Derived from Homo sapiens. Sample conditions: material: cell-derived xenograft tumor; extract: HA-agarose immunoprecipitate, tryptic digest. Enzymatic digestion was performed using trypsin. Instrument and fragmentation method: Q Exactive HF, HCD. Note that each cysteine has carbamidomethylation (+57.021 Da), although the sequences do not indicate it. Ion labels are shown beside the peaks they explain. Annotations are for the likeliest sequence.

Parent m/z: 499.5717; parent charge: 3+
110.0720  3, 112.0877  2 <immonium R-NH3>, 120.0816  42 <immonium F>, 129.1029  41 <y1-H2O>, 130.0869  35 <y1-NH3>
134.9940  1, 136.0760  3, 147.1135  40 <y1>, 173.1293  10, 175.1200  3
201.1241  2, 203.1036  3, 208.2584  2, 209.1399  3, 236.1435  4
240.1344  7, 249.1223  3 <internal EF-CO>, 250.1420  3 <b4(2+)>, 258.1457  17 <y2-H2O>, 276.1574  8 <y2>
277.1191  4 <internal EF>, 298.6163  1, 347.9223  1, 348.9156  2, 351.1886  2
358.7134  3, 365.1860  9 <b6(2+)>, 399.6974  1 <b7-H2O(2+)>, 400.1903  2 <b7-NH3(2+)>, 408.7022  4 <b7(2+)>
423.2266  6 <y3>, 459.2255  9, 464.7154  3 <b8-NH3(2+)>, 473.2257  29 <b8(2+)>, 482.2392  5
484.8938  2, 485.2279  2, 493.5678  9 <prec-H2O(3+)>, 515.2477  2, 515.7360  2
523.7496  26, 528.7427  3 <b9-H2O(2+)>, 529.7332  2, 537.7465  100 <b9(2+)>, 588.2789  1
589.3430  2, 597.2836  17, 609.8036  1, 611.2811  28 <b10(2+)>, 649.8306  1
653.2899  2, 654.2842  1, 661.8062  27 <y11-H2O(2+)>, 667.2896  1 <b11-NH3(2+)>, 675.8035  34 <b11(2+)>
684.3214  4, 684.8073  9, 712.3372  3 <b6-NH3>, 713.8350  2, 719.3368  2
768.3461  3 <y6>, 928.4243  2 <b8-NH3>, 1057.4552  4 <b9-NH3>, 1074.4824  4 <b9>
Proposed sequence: RRGETESEEFEK (confidence 99%)
Modifications: none | Chemical formula: C61H97N19O25 | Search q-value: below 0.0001 | Protein's organism: Homo sapiens | Precursor neutral mass: 1495.693 Da | Stretches of unproven order: R1-E4, T5-E6